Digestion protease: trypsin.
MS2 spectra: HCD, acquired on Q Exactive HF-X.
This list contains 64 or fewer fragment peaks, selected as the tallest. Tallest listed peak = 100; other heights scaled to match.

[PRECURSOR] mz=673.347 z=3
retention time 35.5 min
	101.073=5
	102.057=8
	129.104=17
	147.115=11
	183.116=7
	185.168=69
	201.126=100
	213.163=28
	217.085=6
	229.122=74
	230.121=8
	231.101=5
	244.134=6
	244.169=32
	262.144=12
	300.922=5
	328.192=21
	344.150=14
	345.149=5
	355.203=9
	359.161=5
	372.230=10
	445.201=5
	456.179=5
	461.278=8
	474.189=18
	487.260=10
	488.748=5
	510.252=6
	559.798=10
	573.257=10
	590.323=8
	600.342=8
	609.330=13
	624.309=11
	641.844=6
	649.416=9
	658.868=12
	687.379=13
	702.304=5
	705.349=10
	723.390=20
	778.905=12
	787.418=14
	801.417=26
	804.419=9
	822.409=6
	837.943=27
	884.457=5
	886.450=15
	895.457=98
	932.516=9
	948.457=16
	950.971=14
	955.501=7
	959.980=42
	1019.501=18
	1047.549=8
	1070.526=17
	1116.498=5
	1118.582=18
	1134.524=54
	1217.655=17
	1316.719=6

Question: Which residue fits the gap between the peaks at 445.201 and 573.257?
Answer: The observed gap, 128.056, agrees with the residue mass of glutamine (Q), 128.059.

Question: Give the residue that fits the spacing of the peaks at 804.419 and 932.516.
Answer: The difference is 128.097, which corresponds to lysine (K), residue mass 128.095.

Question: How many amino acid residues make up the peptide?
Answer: Residue count: 18.

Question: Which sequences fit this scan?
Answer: VEDTQEVVADKVDEAKDK (almost certain)

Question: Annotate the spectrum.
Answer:
- a2+, 201.126
- y16++, 895.457
- b2+, 229.122
- y17++, 959.980
- y15++, 837.943
- y13++, 723.390
- y10+, 1118.582
- int. EDTQ, 474.189
- y1-H2O+, 129.104
- y11+, 1217.655
- y16-H2O++, 886.450
- y17-H2O++, 950.971
- b3+, 344.150
- y14++, 787.418
- y11++, 609.330
- y12++, 658.868
- y14-NH3++, 778.905
- y2+, 262.144
- y1+, 147.115
- y6+, 705.349
- y3-H2O+, 372.230
- y10++, 559.798
- b5+, 573.257
- y7+, 804.419
- y8+, 932.516
- E immonium, 102.057
- y4+, 461.278
- y5+, 590.323
- y9+, 1047.549
- y12+, 1316.719
- y2-H2O+, 244.134
- int. DT, 217.085
- b6+, 702.304
- Q immonium, 101.073
- b4+, 445.201
- int. TQE, 359.161
Further peaks fit a co-eluting peptide: VLDAM(ox)NSLDQPK (2+), giving b2+ 213.163, y2+ 244.169, b3+ 328.192, y4+ 487.260, y5+ 600.342, y6+ 687.379, y7+ 801.417, y8+ 948.457, y9+ 1019.501, y10+ 1134.524